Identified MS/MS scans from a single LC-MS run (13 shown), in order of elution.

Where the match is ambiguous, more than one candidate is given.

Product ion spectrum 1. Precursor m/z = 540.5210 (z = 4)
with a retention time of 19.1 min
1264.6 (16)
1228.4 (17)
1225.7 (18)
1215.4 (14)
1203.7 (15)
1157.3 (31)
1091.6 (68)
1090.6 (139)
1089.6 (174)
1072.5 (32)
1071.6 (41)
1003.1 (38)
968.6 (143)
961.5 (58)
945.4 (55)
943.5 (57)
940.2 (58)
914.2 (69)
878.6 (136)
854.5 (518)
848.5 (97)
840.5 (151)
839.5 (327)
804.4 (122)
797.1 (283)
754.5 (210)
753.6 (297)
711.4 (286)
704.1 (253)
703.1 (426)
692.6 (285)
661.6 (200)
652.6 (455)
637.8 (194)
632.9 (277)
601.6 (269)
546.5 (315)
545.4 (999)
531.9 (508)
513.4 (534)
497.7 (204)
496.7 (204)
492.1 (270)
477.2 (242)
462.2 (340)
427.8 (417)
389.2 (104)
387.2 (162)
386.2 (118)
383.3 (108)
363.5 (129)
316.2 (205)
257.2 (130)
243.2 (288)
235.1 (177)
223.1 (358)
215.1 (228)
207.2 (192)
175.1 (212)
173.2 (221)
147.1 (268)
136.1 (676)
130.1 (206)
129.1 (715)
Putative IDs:
* QGFAYSTTTIPKDRETSEK, probability 99%
Backbone bonds with an ion: 9 of 18
What each peak is: y1-H2O (129.1); immonium Y (136.1); y1 (147.1); b3-NH3 (316.2); b4-H2O (386.2); b4-NH3 (387.2); y8++ or y13-H2O+++ (496.7); y14+++ (531.9); y9++ (545.4); y11++ (652.6); y12++ (703.1); y13++ (753.6); y14++ (797.1); b15-H2O++ or b8-NH3 (839.5); b15++ (848.5); y15++ (878.6); y16++ (914.2); y9-H2O (1071.6); y9 (1089.6); y9 M+1 (1090.6)

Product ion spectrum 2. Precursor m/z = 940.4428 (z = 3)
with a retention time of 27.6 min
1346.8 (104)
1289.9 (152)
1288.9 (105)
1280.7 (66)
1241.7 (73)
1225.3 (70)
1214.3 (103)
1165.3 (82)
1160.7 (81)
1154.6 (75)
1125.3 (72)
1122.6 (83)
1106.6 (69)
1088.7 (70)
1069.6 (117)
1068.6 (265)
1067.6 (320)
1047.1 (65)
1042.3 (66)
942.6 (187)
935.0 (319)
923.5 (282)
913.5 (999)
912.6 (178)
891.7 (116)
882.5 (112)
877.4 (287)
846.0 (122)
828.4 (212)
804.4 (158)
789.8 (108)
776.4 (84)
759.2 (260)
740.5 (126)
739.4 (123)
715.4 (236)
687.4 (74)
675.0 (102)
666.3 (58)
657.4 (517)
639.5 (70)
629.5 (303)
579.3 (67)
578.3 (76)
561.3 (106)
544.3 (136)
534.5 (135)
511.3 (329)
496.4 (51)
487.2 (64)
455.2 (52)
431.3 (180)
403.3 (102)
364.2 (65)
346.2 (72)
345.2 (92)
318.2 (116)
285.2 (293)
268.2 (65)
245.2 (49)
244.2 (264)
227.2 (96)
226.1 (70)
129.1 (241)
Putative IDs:
* KNEEAAEEGFKDTESSPGSSPPSLTPK, probability 90%
Backbone bonds with an ion: 9 of 26
Organism: Mus musculus
What each peak is: y1-H2O (129.1); y2-NH3 (227.2); y2 (244.2); y3 (345.2); y11++ (534.5); a5 or b10-H2O++ (544.3); b12++ (675.0); y7 (739.4); b22+++ (759.2); b14++ (789.8); y9 (913.5); y11 (1067.6); y11 M+1 (1068.6); y12 (1154.6); y13 (1241.7); b25++ or y25++ (1288.9)

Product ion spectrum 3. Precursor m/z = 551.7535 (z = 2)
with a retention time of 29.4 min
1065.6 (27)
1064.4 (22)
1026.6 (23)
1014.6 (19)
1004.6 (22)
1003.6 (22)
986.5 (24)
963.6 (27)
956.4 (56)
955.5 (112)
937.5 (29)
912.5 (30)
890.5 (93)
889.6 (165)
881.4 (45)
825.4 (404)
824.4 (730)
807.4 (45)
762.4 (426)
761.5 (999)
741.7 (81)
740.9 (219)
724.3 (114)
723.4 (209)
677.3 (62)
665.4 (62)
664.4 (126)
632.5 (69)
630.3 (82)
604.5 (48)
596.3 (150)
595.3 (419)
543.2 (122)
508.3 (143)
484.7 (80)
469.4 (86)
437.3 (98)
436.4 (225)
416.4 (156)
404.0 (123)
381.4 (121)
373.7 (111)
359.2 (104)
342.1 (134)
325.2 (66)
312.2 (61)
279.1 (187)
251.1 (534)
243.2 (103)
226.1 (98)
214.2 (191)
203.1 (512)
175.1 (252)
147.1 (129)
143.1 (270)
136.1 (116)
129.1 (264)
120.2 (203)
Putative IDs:
* FMTQSAFDR, probability 99%
Backbone bonds with an ion: 6 of 8
Organism: Mus musculus
What each peak is: y1 (175.1); a2 (251.1); b2 (279.1); y3 (437.3); y8-H2O++ (469.4); y4 or b4 (508.3); y5 (595.3); y5 M+1 (596.3); y6 (723.4); y6 M+1 (724.3); y7-NH3 (807.4); y7 (824.4); y7 M+1 (825.4); y8-H2O (937.5); y8 (955.5); y8 M+1 (956.4)

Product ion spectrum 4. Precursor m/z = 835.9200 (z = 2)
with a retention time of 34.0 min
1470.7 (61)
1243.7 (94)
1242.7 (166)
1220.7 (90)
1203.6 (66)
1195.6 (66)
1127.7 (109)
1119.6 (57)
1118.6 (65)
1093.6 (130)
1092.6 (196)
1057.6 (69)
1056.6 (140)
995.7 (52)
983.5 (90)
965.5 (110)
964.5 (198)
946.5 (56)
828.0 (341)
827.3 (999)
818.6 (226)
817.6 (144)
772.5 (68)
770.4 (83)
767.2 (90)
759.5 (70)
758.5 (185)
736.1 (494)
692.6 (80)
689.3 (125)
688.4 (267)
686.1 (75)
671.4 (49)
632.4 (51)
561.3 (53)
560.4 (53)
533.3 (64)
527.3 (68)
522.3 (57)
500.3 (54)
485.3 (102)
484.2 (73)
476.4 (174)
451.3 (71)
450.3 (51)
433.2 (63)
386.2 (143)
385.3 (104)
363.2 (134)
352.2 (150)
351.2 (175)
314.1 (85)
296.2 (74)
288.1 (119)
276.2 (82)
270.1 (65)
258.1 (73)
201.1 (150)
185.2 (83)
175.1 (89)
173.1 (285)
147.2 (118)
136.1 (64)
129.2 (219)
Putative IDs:
* TVSYQKEFPDLSEK, probability 99%
Backbone bonds with an ion: 10 of 13
Organism: Mus musculus
What each peak is: y1-H2O (129.2); immonium Y (136.1); y1 (147.2); a2 (173.1); b2 (201.1); y2-H2O (258.1); b3-H2O (270.1); y2 (276.2); b3 (288.1); y3 (363.2); b4-H2O (433.2); b4 (451.3); y4 (476.4); b5-H2O (561.3); y6-NH3 (671.4); y6 (688.4); y11++ (692.6); y12++ (736.1); precursor-H2O++ (827.3); y8-H2O (946.5); y8 (964.5); b8 (983.5); y9 (1092.6); y9 M+1 (1093.6); b10 (1195.6); y10-NH3 (1203.6); y10 (1220.7); y12 (1470.7)

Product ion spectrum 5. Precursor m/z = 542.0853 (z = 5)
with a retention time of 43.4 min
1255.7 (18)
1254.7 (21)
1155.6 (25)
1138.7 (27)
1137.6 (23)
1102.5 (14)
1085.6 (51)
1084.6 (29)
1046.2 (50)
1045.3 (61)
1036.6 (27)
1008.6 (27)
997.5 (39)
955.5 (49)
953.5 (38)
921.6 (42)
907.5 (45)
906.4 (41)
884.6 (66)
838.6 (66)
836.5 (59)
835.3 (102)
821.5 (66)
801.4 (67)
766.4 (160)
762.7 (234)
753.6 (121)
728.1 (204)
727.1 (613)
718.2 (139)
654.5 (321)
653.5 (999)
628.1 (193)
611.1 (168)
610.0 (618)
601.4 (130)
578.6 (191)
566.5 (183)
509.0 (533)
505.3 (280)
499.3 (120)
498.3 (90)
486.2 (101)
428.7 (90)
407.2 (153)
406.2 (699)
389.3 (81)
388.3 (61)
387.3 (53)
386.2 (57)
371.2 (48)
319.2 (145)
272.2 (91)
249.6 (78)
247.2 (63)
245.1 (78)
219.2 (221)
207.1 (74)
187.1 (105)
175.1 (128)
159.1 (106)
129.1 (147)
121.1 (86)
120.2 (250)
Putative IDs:
* FVGHTKDVLSVAFSSDNRQIVSGSR, probability 99%
Backbone bonds with an ion: 13 of 24
Organism: Mus musculus
What each peak is: immonium F (120.2); y1 (175.1); a2 (219.2); y2-NH3 (245.1); b2 (247.2); y3 (319.2); y4-H2O (388.3); y4-NH3 (389.3); y4 (406.2); y4 M+1 (407.2); b9++ (499.3); y5 (505.3); y9++ or y14+++ (509.0); y10++ (566.5); y6-NH3 (601.4); y11++ (610.0); b12++ (628.1); y12++ (653.5); y13++ (727.1); y14-H2O++ (753.6); y14++ (762.7); b9 (997.5); b19++ (1045.3); b10 (1084.6); a11 (1155.6); b12 (1254.7); b12 M+1 (1255.7)

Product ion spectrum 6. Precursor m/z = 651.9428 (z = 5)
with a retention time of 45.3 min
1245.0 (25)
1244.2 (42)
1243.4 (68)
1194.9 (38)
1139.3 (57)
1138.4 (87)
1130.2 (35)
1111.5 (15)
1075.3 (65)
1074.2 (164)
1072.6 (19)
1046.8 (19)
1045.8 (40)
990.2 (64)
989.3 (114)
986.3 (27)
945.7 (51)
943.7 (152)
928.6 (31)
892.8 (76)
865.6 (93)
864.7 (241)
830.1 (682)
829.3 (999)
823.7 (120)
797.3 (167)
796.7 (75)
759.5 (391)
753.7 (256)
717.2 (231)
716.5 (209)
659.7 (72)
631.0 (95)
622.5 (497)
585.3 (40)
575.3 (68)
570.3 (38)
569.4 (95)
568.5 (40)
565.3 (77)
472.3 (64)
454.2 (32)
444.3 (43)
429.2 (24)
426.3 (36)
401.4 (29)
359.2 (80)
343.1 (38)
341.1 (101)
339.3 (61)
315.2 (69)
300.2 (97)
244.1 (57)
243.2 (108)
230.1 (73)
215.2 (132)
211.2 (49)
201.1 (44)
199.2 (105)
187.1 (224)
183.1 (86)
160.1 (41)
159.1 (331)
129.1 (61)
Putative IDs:
* SVLEGGDIPLQGLSGLKRPSSSASTKDSESPR, probability 90%
Backbone bonds with an ion: 11 of 31
What each peak is: a2 (159.1); b2 (187.1); b4++ (215.2); b3 (300.2); y3-H2O (341.1); y3 (359.2); b4 (429.2); y5 (575.3); y18+++ (631.0); y21+++ (716.5); y22+++ (759.5); y24+++ (829.3); y18++ (945.7); y19++ or y9-NH3 (989.3); y20++ (1045.8); y21++ (1074.2); y22++ (1138.4); y23++ (1194.9); y24++ (1243.4)

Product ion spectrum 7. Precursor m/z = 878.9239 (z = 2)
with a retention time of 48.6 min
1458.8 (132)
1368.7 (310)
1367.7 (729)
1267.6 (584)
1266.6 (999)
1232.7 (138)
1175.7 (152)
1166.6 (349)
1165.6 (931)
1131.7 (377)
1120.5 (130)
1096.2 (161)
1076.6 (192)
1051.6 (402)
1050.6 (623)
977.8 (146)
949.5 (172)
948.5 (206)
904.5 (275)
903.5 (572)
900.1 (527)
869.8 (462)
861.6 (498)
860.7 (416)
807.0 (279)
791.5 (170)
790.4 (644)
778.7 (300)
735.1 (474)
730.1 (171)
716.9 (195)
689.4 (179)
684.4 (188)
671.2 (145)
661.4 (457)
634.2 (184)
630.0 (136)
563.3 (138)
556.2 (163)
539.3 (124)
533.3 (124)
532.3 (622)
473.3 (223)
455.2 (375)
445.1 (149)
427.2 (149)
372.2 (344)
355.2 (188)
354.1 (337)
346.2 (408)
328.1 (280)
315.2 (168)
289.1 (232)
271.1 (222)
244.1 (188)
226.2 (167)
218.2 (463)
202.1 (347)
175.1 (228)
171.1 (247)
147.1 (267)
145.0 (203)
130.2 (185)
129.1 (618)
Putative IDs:
* SGGSTTTDFLEEWKAK, probability 99%
Backbone bonds with an ion: 14 of 15
Organism: Mus musculus
What each peak is: y1-H2O (129.1); b2 (145.0); y1 (147.1); b3 (202.1); y2 (218.2); b4-H2O (271.1); b4 (289.1); y3 (346.2); b5-H2O (372.2); b6-H2O (473.3); y4 (532.3); y4 M+1 (533.3); y5 (661.4); y11++ (684.4); y12++ (735.1); y13++ (778.7); y6 (790.4); y6 M+1 (791.5); y14++ (807.0); precursor-H2O++ (869.8); y7 (903.5); y7 M+1 (904.5); y8 (1050.6); y8 M+1 (1051.6); y9 (1165.6); y9 M+1 (1166.6); y10 (1266.6); y10 M+1 (1267.6); y11 (1367.7); y11 M+1 (1368.7)

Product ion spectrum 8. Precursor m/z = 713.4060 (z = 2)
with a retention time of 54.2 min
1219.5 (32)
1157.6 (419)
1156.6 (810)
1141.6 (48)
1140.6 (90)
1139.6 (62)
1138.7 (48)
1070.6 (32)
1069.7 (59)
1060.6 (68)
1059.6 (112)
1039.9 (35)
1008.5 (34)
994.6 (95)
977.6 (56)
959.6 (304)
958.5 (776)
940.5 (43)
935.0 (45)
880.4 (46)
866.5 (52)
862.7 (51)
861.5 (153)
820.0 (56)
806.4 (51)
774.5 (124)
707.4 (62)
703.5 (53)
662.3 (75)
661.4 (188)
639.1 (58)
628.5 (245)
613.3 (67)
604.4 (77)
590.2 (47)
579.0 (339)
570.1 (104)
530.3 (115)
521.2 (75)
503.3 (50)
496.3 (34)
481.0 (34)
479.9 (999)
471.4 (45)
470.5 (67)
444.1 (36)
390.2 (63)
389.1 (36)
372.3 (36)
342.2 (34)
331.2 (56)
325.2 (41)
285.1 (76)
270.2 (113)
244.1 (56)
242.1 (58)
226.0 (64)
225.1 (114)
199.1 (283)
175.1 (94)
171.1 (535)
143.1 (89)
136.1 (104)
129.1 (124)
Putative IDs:
* VAVPTPSLGTLQSR, probability 99%
Backbone bonds with an ion: 11 of 13
Organism: Mus musculus
What each peak is: a2 (143.1); b2 (171.1); y1 (175.1); y2-H2O (244.1); b3 (270.2); y3-H2O (372.3); y3 (390.2); y9++ (479.9); y4 (503.3); y10++ (530.3); y11-H2O++ (570.1); y11++ (579.0); y5 (604.4); y12++ (628.5); y6 (661.4); y6 M+1 (662.3); y7 (774.5); y8 (861.5); y8 M+1 (862.7); y9-H2O (940.5); y9 (958.5); y9 M+1 (959.6); y10 (1059.6); y10 M+1 (1060.6); y11-H2O (1138.7); y11-NH3 (1139.6); y11 (1156.6); y11 M+1 (1157.6)

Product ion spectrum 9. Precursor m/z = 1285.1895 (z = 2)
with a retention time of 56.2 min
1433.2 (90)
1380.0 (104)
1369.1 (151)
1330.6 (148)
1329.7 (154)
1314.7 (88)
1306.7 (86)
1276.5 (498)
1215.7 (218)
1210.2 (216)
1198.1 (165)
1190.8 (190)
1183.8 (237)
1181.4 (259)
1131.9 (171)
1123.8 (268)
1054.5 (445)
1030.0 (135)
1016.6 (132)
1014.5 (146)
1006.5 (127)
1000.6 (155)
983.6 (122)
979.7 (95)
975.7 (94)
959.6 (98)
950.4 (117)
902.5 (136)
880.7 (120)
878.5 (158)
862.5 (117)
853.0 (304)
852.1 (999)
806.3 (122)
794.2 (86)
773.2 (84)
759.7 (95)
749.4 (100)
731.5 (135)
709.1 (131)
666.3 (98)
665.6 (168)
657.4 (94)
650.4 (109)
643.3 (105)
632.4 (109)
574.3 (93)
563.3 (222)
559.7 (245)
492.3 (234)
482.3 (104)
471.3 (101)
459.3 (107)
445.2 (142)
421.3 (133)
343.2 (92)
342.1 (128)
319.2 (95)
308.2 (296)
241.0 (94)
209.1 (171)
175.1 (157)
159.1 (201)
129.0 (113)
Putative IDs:
* AHVLAASVEQATENFLEKGDKIAK, probability 99%
Backbone bonds with an ion: 11 of 23
Organism: Mus musculus
What each peak is: y1-H2O (129.0); b2 (209.1); b3 (308.2); b4 (421.3); y4 (459.3); b5 (492.3); b6 (563.3); y5 (574.3); b7-H2O (632.4); b7 (650.4); b8-H2O (731.5); b8 (749.4); b9 (878.5); y9-H2O (983.6); b10 (1006.5); y22++ (1181.4); precursor-H2O++ (1276.5)

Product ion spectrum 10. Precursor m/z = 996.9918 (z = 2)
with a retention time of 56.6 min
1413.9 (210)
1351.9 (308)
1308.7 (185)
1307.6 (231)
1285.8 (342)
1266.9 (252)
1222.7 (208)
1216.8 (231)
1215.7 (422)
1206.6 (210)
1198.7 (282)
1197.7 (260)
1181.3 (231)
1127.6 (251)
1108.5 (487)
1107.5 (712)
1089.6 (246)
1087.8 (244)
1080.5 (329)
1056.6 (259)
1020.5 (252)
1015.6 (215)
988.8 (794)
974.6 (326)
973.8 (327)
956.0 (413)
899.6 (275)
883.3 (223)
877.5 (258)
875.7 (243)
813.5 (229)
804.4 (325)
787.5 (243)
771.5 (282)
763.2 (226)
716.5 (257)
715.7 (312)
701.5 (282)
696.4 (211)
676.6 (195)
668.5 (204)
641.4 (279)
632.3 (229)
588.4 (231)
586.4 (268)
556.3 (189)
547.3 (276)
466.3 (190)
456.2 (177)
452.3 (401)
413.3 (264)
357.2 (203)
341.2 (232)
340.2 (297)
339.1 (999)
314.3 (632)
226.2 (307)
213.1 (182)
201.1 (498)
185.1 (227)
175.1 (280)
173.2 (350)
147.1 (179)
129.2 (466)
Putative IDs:
* TVLVASDTVSCLEQGNNSR, probability 90%
Backbone bonds with an ion: 10 of 18
Organism: Mus musculus
What each peak is: a2 (173.2); y1 (175.1); b2 (201.1); b3 (314.3); b4 (413.3); b5-H2O (466.3); y5 (547.3); b7-H2O (668.5); b8 (787.5); y7 (804.4); y9 (1020.5); y10 (1107.5); y10 M+1 (1108.5); y11 (1206.6); y12 (1307.6); y12 M+1 (1308.7)

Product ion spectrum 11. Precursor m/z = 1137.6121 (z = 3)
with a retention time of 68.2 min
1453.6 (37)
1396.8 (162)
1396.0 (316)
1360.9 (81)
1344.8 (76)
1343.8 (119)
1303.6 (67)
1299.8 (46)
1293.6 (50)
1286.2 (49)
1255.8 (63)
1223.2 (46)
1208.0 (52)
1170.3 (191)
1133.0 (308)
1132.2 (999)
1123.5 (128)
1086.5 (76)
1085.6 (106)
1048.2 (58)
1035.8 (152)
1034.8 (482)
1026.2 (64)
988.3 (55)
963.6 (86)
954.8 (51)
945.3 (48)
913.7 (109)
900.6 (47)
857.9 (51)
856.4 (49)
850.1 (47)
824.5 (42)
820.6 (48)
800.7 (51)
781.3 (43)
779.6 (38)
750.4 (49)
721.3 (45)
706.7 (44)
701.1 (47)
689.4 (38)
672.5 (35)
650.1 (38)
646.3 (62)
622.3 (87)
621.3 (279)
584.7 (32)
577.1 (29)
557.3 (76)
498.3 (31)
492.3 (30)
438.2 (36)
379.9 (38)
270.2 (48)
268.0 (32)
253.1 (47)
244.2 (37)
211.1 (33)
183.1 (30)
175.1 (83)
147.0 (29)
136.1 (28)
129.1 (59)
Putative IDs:
* IRHVDAHATLNDGVVVQVMGLLSNNNQALRR, probability 90%
Backbone bonds with an ion: 9 of 30
Organism: Mus musculus
What each peak is: y1 (175.1); b2-NH3 (253.1); b2 (270.2); y4-NH3 (498.3); b5 (621.3); b5 M+1 (622.3); y11++ (650.1); b12++ (672.5); b14++ (750.4); b8 (900.6); b17++ (913.7); y19++ (1034.8); b22++ (1170.3); b12 (1343.8); b12 M+1 (1344.8); y26++ (1396.0)

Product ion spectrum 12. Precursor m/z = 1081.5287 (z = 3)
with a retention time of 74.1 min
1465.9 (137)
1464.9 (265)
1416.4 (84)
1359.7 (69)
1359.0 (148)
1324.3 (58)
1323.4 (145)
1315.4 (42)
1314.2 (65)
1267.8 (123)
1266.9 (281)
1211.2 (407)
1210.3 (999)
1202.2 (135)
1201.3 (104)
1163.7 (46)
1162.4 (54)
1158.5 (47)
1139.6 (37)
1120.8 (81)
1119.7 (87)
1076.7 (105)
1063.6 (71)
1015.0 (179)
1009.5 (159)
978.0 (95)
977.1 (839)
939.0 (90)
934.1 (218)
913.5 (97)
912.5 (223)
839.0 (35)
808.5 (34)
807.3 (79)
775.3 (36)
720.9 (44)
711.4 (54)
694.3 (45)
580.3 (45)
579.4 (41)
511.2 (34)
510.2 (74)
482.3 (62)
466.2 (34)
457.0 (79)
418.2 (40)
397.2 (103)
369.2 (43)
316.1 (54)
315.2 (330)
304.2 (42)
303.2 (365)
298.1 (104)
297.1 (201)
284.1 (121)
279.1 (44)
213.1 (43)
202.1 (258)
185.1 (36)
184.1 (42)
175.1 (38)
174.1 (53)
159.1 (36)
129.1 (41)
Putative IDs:
* NSLPDALLPNLLDRTPNEEIDHQNDDQR, probability 90%
Backbone bonds with an ion: 12 of 27
Organism: Mus musculus
What each peak is: a2 (174.1); b2-H2O (184.1); b2 (202.1); b3-H2O (297.1); y2 (303.2); b3 (315.2); y3 (418.2); y7++ (457.0); b5-NH3 (510.2); b5-NH3 M+1 (511.2); b6-H2O (580.3); b7-NH3 (694.3); b7 (711.4); y6 (775.3); y7 (912.5); y7 M+1 (913.5); y15++ (934.1); y25+++ (977.1); y8-H2O (1009.5); y26+++ (1015.0); y20-H2O++ (1201.3); y20++ (1210.3); y21++ (1266.9); y22-H2O++ (1314.2); y22++ (1323.4); y23++ (1359.0); b13-NH3 (1359.7); y24++ (1416.4); y25++ (1464.9)

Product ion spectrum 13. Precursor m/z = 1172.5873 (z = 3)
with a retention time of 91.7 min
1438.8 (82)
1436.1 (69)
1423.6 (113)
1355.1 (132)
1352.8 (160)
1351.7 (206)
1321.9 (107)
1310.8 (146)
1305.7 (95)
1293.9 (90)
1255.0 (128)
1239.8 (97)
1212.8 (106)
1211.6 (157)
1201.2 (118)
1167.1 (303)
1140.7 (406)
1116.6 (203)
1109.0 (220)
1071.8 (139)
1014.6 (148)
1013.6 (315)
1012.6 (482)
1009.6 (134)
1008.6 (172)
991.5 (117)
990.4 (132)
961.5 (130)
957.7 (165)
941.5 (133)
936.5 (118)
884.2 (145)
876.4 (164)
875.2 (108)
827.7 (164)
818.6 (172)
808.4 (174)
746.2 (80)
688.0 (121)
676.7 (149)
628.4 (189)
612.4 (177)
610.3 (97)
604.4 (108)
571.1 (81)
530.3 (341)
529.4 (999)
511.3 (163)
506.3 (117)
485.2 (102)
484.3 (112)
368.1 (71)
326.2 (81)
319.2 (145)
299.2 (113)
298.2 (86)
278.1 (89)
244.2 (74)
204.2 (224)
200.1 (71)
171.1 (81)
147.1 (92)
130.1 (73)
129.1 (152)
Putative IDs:
* AVQADDAHTVWDTQDLFIDYAKPSSLVPLDGK, probability 99%
Backbone bonds with an ion: 16 of 31
What each peak is: y1-H2O (129.1); y1 (147.1); b2 (171.1); y2 (204.2); b3 (299.2); y3 (319.2); y5-H2O (511.3); y5 (529.4); y5 M+1 (530.3); y11++ (571.1); y6 (628.4); y13++ (688.0); b8 (808.4); b15++ (827.7); b16++ (884.2); b17++ (957.7); b10 (1008.6); b10 M+1 (1009.6); y10 (1012.6); y10 M+1 (1013.6); b19++ (1071.8); y11 (1140.7); y22++ (1255.0); y24++ (1355.1); y25++ (1423.6)

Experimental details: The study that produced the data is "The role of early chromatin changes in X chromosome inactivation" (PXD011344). The sample originates from Mus musculus. Recorded for this sample: strain: TX1072 female embryonic stem cell line or derived clone; material: embryonic stem cell nuclear extract; extract: anti-FLAG immunoprecipitation, on-bead digest. Digestion protease: trypsin. For these measurements the instrument was Orbitrap Fusion and fragmentation was done by HCD. Fragment tolerance: 0.5 m/z.